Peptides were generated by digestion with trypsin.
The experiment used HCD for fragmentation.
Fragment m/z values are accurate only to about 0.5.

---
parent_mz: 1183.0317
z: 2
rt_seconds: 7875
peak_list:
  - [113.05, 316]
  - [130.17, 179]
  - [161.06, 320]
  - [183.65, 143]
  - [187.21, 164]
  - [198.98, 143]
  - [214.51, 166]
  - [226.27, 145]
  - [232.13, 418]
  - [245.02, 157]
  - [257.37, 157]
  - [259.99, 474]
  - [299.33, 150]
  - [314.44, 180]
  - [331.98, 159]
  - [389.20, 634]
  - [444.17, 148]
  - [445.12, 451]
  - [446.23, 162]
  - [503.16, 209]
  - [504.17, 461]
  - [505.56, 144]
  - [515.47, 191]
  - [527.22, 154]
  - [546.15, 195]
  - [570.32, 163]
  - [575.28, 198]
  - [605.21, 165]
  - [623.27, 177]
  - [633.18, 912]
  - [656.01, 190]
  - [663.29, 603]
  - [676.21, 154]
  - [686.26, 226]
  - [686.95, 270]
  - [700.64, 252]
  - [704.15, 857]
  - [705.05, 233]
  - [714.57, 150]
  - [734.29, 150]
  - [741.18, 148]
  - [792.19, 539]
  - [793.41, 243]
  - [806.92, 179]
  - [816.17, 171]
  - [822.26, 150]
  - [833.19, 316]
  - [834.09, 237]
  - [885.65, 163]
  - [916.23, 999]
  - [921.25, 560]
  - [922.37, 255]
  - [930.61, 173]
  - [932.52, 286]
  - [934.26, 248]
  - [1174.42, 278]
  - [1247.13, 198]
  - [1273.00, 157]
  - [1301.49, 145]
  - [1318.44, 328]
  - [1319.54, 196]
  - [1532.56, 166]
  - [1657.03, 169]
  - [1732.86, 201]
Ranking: {"(+57.02)-MAEDEAETIGNLIEEC(+57.02)GGLEK": "55%", "M(+57.02)AEDEAETIGNLIEEC(+57.02)GGLEK": "10%"}
Localization is not certain.
Precursor neutral mass: 2364.049 Da
Fragment ions for the first candidate: a1 at 161.06; a2 at 232.13; b2 at 259.99; y3 at 389.20; y5 at 503.16; b4 at 504.17; a5 at 605.21; b5 at 633.18; y6 at 663.29; a6 at 676.21; b6-H2O at 686.26; b6 at 704.15; b6 isotope at 705.05; y7 at 792.19; b7 at 833.19; b8-H2O at 916.23; y8 at 921.25; y8 isotope at 922.37; b8 at 934.26; y12-NH3 at 1301.49; y12 at 1318.44; y12 isotope at 1319.54; y14 at 1532.56; y16 at 1732.86